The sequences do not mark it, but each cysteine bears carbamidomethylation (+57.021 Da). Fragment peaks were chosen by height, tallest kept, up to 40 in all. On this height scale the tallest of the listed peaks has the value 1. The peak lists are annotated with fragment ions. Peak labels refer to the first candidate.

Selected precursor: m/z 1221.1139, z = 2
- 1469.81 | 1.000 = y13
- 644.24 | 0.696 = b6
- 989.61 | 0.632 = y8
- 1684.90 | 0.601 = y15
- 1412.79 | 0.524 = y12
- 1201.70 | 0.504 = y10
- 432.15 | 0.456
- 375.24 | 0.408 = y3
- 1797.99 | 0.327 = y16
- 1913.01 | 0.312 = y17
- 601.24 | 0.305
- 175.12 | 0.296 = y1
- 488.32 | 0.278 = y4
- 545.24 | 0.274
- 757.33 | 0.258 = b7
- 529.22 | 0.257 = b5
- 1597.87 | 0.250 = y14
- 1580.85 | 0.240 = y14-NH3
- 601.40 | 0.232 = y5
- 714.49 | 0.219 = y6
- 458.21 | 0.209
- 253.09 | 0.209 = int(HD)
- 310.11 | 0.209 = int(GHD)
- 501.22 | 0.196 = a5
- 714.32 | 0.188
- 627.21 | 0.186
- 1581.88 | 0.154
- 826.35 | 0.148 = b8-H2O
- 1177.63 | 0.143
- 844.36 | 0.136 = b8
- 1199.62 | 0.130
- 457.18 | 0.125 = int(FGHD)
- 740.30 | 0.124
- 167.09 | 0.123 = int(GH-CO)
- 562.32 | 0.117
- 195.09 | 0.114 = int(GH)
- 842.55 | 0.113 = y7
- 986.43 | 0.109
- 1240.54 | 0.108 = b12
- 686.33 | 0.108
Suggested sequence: (carb)-GSFGHDLSQGPNPDFQLLLSLR (confident)
PTMs: carbamylation on the N-terminus; Chemical formula: C108H165N31O34; Precursor error: -0.1 ppm; Explained intensity: 77%; Precursor neutral mass: 2440.213 Da; Stretches of unproven order: G1-H5, P11-N12, P13-D14, S20-L21

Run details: Species: Homo sapiens. The sample: clinical group: histologically normal; time: adult; material: monocytes; extract: basic reversed-phase peptide fractionation; method: basic reversed-phase fractionation, LTQ Orbitrap Elite; fraction: 02. Fragmentation was carried out by HCD.